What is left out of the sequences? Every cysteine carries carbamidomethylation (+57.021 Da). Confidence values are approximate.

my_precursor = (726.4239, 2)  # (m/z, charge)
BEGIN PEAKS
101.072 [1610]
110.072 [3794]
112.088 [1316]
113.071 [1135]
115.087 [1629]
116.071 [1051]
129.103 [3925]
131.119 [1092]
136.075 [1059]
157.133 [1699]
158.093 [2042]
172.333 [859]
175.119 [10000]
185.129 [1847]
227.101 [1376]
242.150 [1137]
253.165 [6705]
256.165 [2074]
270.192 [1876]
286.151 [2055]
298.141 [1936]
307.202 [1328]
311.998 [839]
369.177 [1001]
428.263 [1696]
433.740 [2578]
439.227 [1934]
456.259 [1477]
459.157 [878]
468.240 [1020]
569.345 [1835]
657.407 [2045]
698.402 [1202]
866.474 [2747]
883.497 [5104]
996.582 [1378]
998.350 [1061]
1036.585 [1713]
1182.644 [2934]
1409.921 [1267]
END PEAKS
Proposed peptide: LRGELPEAVALQR (very strong, 99%)
Molecular formula: C63H110N20O19; Monoisotopic mass: 1450.8256 Da; Explained intensity: 70%; Backbone bonds with an ion: 7 of 12; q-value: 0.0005; Order taken from the database: L1-R2, G3-E4, P6-E7, V9-A10, L11-Q12
Annotation: y1+ (175.12) | y6+ (657.41) | y8+ (883.50) | y9+ (996.58) | y11+ (1182.64) | b2+ (270.19) | b4+ (456.26) | b5+ (569.35) | b8+ (866.47) | b8++ (433.74) | b10+ (1036.59) | y1-NH3+ (158.09) | y2-NH3+ (286.15) | b2-NH3+ (253.17) | b4-NH3+ (439.23) | a4+ (428.26) | AL-CO internal (157.13) | AL internal (185.13) | PE internal (227.10) | LQ internal (242.15) | PEA internal (298.14) | Imm-Q (101.07) | Imm-R-NH3 (112.09)

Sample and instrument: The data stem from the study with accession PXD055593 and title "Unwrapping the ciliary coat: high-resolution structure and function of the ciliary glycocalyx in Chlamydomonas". Organism: Chlamydomonas reinhardtii. Digested with trypsin. The instrument was Q Exactive HF, and the fragmentation method was HCD.